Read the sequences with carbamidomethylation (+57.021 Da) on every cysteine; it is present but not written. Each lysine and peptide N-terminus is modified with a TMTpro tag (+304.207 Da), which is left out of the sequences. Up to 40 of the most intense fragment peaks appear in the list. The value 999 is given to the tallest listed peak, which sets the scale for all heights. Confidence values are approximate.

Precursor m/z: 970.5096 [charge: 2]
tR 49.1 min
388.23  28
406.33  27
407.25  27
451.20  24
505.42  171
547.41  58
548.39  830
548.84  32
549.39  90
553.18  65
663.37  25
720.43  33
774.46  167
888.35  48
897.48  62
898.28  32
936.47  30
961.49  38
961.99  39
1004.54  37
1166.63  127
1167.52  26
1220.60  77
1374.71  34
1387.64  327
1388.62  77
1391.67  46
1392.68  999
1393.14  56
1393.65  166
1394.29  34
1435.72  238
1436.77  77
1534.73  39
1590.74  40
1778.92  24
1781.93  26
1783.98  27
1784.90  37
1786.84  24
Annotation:
y1 +K 451.20
y2 +P 548.39
y3 +D 663.37
y4 +G 720.43
y6 +SE 936.47
y8 +TE 1166.63
y11 +PGD 1435.72
y12 +V 1534.73
b1 +T 406.33
b2 +V 505.42
b5 +PGD 774.46
b7 +TE 1004.54
b9 +SE 1220.60
b11 +GD 1392.68
b11-H2O 1374.71
prec-H2O++ 961.49
y8 M+1 1167.52
y11 M+1 1436.77
Ranked matches:
  TVPGDTESEGDPK [99%]
Mods: only the fixed ones | Formula: C70[13C]14H136N16[15N]4O31 | Explained intensity: 69% | Bonds covered: 8 of 12 | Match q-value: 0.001 | Source protein: ADAM metallopeptidase domain 7 (ADAM7, A0A5K1VF20) | Species: Macaca mulatta | Measured neutral mass: 1939.005 Da | Residues whose order the peaks leave open: P3-D5, T6-E7, S8-E9

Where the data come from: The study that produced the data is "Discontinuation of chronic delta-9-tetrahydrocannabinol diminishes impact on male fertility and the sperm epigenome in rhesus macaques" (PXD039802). Material from Macaca mulatta was analysed. Sample details: run type: fraction series; material: seminal fluid; mixed conditions: pre-THC, moderate THC, heavy THC and post-discontinuation samples plus pooled reference. The protease used was trypsin. The experiment used Orbitrap Fusion as its mass spectrometer. Fragments were measured at unit resolution, so match them within 0.5 m/z.